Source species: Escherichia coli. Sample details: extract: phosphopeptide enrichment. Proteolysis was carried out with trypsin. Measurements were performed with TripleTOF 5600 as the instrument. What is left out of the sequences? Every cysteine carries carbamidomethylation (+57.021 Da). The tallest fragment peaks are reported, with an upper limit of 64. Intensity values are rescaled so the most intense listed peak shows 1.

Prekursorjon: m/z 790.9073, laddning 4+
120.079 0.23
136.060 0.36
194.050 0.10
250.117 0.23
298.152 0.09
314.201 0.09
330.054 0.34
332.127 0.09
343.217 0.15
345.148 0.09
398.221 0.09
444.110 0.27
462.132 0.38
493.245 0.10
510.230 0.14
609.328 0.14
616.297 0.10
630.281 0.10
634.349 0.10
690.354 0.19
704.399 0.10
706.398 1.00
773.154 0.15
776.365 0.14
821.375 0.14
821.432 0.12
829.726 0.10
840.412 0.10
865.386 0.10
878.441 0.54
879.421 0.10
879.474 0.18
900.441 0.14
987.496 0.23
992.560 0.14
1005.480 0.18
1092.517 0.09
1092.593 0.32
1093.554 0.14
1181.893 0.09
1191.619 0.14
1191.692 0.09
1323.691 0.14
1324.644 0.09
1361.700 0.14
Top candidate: QLVYEGLDSLNEFGYAAVVTLGDPALYSR [60%]; else something else [40%]
Fragment assignments: 120.079 = immonium F | 609.328 = y5 | 616.297 = b5-NH3 | 690.354 = b6 | 706.398 = y6 | 878.441 = y8 | 900.441 = b8-H2O | 987.496 = b9-H2O | 1005.480 = b9 | 1191.619 = y11